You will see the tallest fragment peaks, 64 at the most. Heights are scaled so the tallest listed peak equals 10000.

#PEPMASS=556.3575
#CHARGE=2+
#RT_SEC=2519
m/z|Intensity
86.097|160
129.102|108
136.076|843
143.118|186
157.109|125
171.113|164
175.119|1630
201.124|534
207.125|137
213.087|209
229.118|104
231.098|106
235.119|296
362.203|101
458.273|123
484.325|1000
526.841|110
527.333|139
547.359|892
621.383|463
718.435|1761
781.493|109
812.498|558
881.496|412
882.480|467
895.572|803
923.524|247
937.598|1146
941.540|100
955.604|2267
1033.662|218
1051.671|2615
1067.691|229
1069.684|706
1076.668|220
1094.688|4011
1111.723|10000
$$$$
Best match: STIRIPIRR
Probability correct: 90%
PTMs: none | Precursor error: +1.7 ppm | Bonds covered: 3 of 8 | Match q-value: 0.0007 | Protein match: E3 ubiquitin-protein ligase RLIM (RLIM, Q9NVW2) | Species: Homo sapiens | Precursor neutral mass: 1110.700 Da
Fragment matches: y_1 = 175.12 | b_4 = 458.27 | b_7 = 781.49 | b_8 = 937.60 | y_1-H2O = 157.11 | p-H2O 2+ = 547.36 | imm(L/I) = 86.10

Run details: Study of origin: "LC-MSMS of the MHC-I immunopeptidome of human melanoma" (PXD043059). Sample organism: Homo sapiens. The peptides were analyzed without enzymatic digestion. Instrument for these spectra: orbitrap.